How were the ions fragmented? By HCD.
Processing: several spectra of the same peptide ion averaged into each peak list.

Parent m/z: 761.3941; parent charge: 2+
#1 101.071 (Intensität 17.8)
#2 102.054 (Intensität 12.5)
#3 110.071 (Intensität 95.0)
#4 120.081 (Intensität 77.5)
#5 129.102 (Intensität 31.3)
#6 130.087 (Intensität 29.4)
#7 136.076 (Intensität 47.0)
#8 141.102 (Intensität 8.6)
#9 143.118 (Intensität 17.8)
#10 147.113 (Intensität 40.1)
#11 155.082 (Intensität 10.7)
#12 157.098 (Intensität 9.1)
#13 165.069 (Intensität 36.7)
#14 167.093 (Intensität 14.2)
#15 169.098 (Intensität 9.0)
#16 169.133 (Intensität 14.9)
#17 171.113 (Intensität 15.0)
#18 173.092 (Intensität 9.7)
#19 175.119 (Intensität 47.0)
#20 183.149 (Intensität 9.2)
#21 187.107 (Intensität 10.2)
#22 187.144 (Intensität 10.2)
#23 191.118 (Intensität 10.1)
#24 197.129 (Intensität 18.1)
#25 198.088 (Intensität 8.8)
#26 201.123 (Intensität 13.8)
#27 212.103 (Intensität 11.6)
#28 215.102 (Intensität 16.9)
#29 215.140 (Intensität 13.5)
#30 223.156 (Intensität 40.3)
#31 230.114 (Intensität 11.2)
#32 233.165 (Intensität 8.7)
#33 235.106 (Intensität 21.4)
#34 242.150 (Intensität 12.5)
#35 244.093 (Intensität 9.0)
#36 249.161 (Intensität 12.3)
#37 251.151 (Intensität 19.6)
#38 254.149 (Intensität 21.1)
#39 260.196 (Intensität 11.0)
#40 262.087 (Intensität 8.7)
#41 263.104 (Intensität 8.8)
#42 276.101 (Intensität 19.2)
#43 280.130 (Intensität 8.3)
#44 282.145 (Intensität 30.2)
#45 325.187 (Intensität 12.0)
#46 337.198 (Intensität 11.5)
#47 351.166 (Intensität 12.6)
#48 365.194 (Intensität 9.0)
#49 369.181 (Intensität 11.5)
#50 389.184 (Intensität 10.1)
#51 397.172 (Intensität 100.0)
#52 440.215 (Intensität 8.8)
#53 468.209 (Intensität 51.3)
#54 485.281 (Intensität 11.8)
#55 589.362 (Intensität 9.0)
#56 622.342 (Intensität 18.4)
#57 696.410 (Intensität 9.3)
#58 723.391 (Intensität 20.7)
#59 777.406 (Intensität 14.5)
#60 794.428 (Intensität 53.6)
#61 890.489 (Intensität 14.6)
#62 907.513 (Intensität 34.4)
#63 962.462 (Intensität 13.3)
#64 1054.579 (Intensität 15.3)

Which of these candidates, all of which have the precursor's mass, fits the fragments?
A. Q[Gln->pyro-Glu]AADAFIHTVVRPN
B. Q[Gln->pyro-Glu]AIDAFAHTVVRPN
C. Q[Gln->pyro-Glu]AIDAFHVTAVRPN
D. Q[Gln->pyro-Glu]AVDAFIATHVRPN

(D)

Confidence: 0.99
Peak identities: y(2) at 230.114; y(4) at 485.281; y(5) at 622.342; y(6) at 723.391; y(7) at 794.428; y(8) at 907.513; y(9) at 1054.579; b(3) at 282.145; b(4) at 397.172; b(5) at 468.209; y(2)-H2O at 212.103; y(7)-NH3 at 777.406; y(8)-NH3 at 890.489; a(2) at 155.082; a(3) at 254.149; a(4) at 369.181; a(5) at 440.215; internal-AV-CO at 143.118; internal-AV at 171.113; internal-AT at 173.092; internal-VD-CO at 187.107; internal-VD at 215.102; imm(H) at 110.071; imm(F) at 120.081